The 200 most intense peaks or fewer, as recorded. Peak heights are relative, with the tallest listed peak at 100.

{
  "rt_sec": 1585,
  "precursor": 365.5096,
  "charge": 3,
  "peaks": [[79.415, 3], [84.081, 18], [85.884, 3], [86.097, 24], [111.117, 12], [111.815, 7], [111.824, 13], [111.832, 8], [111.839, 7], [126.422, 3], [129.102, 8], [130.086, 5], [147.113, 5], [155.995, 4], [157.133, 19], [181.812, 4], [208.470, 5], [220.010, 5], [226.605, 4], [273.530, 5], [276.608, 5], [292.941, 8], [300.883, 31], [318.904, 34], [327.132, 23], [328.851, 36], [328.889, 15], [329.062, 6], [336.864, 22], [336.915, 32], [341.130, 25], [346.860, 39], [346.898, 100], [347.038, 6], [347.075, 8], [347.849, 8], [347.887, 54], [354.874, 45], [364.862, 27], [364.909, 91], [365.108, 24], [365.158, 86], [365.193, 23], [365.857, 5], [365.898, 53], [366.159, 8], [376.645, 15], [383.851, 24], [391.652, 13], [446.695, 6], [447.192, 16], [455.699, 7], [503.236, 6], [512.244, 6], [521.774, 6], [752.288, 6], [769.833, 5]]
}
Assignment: AINSQEAPVK and a calcium ion in place of two protons (+37.947 Da), position not fixed by the fragments
Confidence: 0.40
Other possibilities: nothing close
Observed mass: 1093.507 Da
Peak assignments: 84.08 [immonium K-NH3]; 86.10 [immonium L/I]; 129.10 [y1-H2O]; 130.09 [y1-NH3]; 147.11 [y1]; 157.13 [a2]; 446.70 [y8-H2O++]; 447.19 [y8-NH3++]; 455.70 [y8++]; 503.24 [y9-H2O++]; 512.24 [y9++]; 752.29 [b7]

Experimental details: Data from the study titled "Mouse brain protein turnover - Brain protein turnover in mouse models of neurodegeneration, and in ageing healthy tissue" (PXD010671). Biological source: Mus musculus. Conditions of this sample: medium: heavy lysine (13C6-lysine) diet. Protein cleavage by trypsin. The mass spectrometer used was Q Exactive, with HCD as the fragmentation method.